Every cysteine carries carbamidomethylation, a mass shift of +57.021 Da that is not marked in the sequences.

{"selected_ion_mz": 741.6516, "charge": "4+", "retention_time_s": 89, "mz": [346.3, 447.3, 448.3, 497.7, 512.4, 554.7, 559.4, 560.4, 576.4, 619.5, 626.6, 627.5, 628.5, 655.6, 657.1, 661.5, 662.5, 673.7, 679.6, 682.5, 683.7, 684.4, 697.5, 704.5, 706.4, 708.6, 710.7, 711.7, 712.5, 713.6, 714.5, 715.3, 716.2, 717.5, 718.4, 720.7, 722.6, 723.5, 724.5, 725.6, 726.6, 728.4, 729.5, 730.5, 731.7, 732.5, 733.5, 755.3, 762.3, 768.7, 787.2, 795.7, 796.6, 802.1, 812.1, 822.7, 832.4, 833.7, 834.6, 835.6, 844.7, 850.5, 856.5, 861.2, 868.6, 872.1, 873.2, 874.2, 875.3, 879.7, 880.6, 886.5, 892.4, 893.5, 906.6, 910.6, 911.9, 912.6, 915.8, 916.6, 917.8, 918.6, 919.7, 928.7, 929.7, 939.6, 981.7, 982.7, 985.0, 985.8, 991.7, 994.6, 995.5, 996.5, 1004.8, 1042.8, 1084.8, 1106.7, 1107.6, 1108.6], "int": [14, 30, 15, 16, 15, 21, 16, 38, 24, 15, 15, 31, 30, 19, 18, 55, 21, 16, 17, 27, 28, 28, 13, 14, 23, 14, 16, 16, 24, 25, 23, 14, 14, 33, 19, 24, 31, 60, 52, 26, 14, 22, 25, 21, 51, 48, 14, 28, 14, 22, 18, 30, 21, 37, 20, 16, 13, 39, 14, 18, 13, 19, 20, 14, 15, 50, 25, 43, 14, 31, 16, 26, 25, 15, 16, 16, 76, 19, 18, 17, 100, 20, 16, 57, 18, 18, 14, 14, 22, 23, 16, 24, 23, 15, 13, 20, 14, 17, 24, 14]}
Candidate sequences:
- LVLADGLIDASAQHPQLIIDM(ox)ATLTGAAK picked at isotope +1 - leaning, 80%
- LVLADGLIDASAQHPELIIDM(ox)ATLTGAAK - doubtful, 10%
The fragments do not clearly separate these candidates.
Observed mass: 2962.577 Da (M+1 peak)
Identified fragments under the best match: 346.3 = y4 | 447.3 = y5 | 512.4 = b5 | 560.4 = y6 | 661.5 = y7 | 662.5 = y7 isotope | 682.5 = b7 | 723.5 = y21^3+ | 731.7 = y14^2+ | 732.5 = y8 | 733.5 = y8 isotope | 872.1 = b17^2+ | 910.6 = b9 | 912.6 = y17^2+ | 917.8 = y27^3+ | 928.7 = b18^2+ | 981.7 = b10 | 991.7 = y19^2+ | 994.6 = y10 | 1042.8 = b20^2+ | 1084.8 = y21^2+ | 1107.6 = y11 | 1108.6 = y11 isotope

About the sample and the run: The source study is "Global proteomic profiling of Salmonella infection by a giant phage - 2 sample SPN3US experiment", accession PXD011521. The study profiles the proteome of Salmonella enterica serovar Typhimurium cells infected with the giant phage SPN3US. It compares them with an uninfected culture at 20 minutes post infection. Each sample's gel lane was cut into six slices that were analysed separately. Cleavage enzyme: trypsin. The peptides were measured on LTQ Orbitrap Velos. Fragments were measured at unit resolution, so match them within 0.5 m/z.